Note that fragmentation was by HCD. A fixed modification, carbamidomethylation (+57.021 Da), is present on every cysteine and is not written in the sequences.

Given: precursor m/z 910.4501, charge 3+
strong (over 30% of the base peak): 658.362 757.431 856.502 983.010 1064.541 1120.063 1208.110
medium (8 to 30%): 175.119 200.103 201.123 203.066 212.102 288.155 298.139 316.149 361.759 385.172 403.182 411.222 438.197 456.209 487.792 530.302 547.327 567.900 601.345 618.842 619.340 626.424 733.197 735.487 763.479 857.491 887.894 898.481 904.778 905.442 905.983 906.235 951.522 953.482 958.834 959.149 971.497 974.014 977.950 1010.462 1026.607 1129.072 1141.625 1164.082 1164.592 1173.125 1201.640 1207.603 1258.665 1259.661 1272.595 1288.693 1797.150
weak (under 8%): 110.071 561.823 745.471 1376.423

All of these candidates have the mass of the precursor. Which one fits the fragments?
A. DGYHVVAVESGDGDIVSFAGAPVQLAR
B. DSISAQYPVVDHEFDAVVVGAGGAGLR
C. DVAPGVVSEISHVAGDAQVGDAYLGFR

Option B. Tally of matched b and y ions: 2 for A, 17 for B and 1 for C.

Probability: 0.99
Annotated peaks:
m/z 175.119: y1
m/z 530.302: y6
m/z 601.345: y7
m/z 658.362: y8
m/z 757.431: y9
m/z 856.502: y10
m/z 1026.607: y12
m/z 1141.625: y13
m/z 1288.693: y14
m/z 983.010: y20++
m/z 1064.541: y21++
m/z 1164.082: y23++
m/z 1207.603: y24++
m/z 203.066: b2
m/z 316.149: b3
m/z 403.182: b4
m/z 887.894: b16++
m/z 974.014: y20-H2O++
m/z 1120.063: y22-NH3++
m/z 298.139: b3-H2O
m/z 385.172: b4-H2O
m/z 456.209: b5-H2O
m/z 977.950: b18-H2O++
m/z 288.155: a3
m/z 904.778: prec-NH3+++
m/z 200.103: internal AQ
m/z 201.123: internal SI
m/z 411.222: internal PVVD
m/z 110.071: immonium H
m/z 1164.592: y23++ isotope
m/z 1208.110: y24++ isotope